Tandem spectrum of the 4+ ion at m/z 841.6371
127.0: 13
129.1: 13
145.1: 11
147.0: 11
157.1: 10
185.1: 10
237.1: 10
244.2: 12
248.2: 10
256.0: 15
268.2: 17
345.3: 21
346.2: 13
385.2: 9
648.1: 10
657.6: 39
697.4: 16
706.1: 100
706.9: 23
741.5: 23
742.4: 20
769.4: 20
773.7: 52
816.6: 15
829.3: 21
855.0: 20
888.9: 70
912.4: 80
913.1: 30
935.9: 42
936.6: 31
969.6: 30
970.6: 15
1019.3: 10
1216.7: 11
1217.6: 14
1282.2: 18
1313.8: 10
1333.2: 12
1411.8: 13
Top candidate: GSEPSTAATDDDDFDDDKAPPPAIAPRPEHTK [90%]
Formula: C142H215N39O56
Monoisotopic mass: 3362.5175 Da
Intensity explained: 57%
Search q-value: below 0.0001
Precursor neutral mass: 3362.519 Da
Stretches of unproven order: G1-S2, E3-S5, D11-K18, P22-E29
Peak annotations:
127.0  b2-H2O
129.1  y1-H2O
145.1  b2
147.0  y1
248.2  y2
256.0  b3-H2O
385.2  y3
657.6  y12++
706.1  y13++
741.5  y14++
816.6  y22+++
855.0  y23+++
888.9  y24+++
912.4  y25+++
935.9  y26+++
969.6  y27+++
1216.7  y11
1313.8  y12

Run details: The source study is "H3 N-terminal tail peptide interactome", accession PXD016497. The biological source of the sample is Xenopus laevis. Sample conditions: material: egg extract; extract: biotinylated H3.3 N-terminal tail peptide pull-down, streptavidin beads. Cleavage enzyme: trypsin. These are HCD spectra acquired on Orbitrap Fusion. Fragment tolerance: 0.5 m/z.